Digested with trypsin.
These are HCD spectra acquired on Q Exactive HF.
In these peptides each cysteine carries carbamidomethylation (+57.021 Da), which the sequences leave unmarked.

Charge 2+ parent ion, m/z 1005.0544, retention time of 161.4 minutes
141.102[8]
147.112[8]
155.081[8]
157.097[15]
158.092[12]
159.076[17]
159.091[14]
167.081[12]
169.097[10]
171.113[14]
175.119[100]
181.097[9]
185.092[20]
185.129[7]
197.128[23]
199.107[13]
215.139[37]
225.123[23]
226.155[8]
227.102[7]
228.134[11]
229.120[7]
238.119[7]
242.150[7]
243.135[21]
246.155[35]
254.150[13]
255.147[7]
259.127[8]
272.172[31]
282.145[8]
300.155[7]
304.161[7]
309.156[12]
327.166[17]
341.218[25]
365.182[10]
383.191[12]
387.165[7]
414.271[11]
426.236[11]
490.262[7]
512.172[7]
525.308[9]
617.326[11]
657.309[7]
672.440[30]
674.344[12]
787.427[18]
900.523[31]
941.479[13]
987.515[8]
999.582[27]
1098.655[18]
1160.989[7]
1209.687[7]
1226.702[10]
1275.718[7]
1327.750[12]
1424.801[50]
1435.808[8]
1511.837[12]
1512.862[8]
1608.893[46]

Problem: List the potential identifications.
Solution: ELGTPSPTQVVLLQELER [very high]

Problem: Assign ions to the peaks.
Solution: y_1 (175.119), y_2 (304.161), y_5 (674.344), y_6 (787.427), y_7 (900.523), y_8 (999.582), y_9 (1098.655), y_10 (1226.702), y_11 (1327.750), y_12 (1424.801), y_13 (1511.837), y_14 (1608.893), b_2 (243.135), b_3 (300.155), y_1-NH3 (158.092), y_5-NH3 (657.309), y_10-NH3 (1209.687), b_2-H2O (225.123), b_3-H2O (282.145), b_4-H2O (383.191), a_2 (215.139), internal-PS-CO (157.097), internal-GT (159.076), internal-PS-H2O (167.081), internal-LG (171.113), internal-TP-H2O (181.097), internal-PS (185.092), internal-TP (199.107), internal-QV (228.134), internal-LQ (242.150), internal-PTQ-H2O (309.156), internal-PTQ (327.166), internal-PTQV (426.236)